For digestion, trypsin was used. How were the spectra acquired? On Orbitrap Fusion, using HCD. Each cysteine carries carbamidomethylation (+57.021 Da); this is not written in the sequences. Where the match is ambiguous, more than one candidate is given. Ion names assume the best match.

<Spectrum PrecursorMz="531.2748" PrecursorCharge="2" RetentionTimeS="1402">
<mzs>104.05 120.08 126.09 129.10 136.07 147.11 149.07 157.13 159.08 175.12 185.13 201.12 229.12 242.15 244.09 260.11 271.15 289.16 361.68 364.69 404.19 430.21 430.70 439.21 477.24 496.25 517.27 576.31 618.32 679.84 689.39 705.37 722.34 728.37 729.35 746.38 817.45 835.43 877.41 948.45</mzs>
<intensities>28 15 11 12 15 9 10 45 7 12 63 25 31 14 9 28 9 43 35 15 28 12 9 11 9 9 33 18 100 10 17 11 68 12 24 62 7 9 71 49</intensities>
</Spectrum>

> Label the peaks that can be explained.
y1 +R 175.12, y3 +GG 289.16, y4 +D 404.19, y5 +L 517.27, y6 +T 618.32, y7 +Q 746.38, y8 +M 877.41, y8 2+ 439.21, y9 +A 948.45, b2 +IA 185.13, y7-H2O 728.37, y7-NH3 729.35, y7-H2O 2+ 364.69, y8-H2O 2+ 430.21, y8-NH3 2+ 430.70, a2 157.13, int(LD-CO) 201.12, int(LD) 229.12, int(MQ) 260.11, Imm-M 104.05

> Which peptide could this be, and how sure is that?
IAMQTLDGGR
Confidence in the match: firm
Not ruled out: n/a

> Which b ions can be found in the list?
b2.

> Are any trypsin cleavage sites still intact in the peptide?
It has none.

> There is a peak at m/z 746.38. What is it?
m/z 746.38 is assigned as y7, that is, the last 7 residues (QTLDGGR), charge 1+.

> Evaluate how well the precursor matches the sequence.
That is an error of +1.4 ppm, since the calculated m/z is 531.2740.